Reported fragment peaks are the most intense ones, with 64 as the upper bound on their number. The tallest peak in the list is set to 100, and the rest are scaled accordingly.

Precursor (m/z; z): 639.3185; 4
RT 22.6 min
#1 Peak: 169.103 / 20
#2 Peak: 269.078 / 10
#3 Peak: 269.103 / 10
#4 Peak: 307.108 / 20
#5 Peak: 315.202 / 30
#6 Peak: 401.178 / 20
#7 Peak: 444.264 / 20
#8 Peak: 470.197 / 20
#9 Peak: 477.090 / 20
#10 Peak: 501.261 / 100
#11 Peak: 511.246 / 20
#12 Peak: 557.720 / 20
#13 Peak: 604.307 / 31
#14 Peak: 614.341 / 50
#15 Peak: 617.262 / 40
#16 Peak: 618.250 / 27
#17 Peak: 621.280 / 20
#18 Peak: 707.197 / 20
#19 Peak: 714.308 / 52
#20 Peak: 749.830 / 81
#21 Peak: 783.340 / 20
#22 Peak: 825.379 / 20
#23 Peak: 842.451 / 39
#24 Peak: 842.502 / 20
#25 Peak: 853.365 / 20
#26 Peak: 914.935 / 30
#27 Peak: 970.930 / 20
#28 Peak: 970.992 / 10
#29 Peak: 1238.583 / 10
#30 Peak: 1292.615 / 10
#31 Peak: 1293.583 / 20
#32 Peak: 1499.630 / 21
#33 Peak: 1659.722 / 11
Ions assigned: {"315.202": "y3", "501.261": "y5", "614.341": "y6", "842.451": "y8", "617.262": "b5", "853.365": "b7", "557.720": "b9 2+", "714.308": "b12 2+", "749.830": "b13 2+", "970.930": "b17 2+", "825.379": "a7", "401.178": "internal-DRE"}
Proposed sequence: TDREDVHM[+15.9949]NIEAALTDLIGEPAK, 90%
Mods: oxidation on M8; Formula: C107H176N30O40S; Theoretical neutral mass: 2553.2381 Da; Precursor mass error: +2.7 ppm; Share of listed intensity explained: 56%; Bond coverage: 9 of 22; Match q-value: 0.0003; Neutral mass: 2553.245 Da; Order not fixed by the main ion series: T1-D5, V6-H7, M8-N9, I10-A12, L14-T15, D16-L17, G19-E20, P21-K23

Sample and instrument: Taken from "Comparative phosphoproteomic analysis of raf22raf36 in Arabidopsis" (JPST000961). The sample originates from Arabidopsis thaliana. Cleavage enzyme: trypsin. Measurements were performed with TripleTOF 5600 as the instrument.